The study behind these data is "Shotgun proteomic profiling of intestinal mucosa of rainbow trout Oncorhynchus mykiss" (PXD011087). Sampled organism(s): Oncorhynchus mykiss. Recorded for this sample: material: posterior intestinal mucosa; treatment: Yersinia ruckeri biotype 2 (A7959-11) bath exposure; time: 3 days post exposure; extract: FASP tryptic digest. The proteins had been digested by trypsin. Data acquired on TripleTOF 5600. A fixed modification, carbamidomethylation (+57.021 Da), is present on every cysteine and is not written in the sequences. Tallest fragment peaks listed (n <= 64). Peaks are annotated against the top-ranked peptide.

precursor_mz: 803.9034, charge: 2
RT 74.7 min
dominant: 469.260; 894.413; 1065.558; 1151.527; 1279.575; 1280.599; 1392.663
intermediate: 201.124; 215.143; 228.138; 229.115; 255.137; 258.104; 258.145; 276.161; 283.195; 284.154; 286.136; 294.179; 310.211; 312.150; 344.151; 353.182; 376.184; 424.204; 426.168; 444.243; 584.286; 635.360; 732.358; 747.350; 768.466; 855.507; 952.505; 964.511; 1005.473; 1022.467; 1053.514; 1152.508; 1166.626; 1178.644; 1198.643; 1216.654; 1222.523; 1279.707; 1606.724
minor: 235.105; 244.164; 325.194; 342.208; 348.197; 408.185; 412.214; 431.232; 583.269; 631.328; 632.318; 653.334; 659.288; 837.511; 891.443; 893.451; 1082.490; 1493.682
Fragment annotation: [(215.14, "b2"), (310.21, "b3-H2O"), (426.17, "FYD internal"), (469.26, "y3"), (584.29, "y4"), (747.35, "y5"), (894.41, "y6"), (1022.47, "y7"), (1151.53, "y8"), (1279.58, "y10"), (1392.66, "y11"), (1493.68, "y12")]
Shortlist: {"ITLGAEQFYDFFR": "99%"}
Chemical formula: C77H107N17O21 | Intensity explained: 35% | Bonds covered: 9 of 12 | Neutral mass: 1605.792 Da | Residues the ladder does not order: G4-A5, F11-R13